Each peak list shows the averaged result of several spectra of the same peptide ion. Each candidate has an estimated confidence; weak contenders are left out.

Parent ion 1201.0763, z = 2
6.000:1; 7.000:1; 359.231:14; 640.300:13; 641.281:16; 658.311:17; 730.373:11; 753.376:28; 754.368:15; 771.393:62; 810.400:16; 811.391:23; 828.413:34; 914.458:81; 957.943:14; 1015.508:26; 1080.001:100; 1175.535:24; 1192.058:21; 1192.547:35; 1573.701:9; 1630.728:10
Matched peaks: y3 at 359.23, y6 at 730.37, y8 at 914.46, y9 at 1015.51, y10 at 1175.54, y14 at 1573.70, y15 at 1630.73, y18^2 at 957.94, y20^2 at 1080.00, b6 at 658.31, b7 at 771.39, b8 at 828.41, b6-18 at 640.30, b6-17 at 641.28, b7-18 at 753.38, b7-17 at 754.37, b8-18 at 810.40, b8-17 at 811.39, precursor-18^2 at 1192.06, precursor-17^2 at 1192.55
Peptide call: ELPFGNLGPSDVC[Carbamidomethyl]TPSNQELAR [high, 90%]
Elemental formula: C102H161N29O36S
Theoretical neutral mass: 2400.1380 Da
Backbone bonds with an ion: 10 of 21
Residues whose order the peaks leave open: E1-L2, P3-F4, G5-N6, P9-V12, P15-S16, N17-E19, L20-R22

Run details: The material is from Zea mays. Fragmentation technique: CID.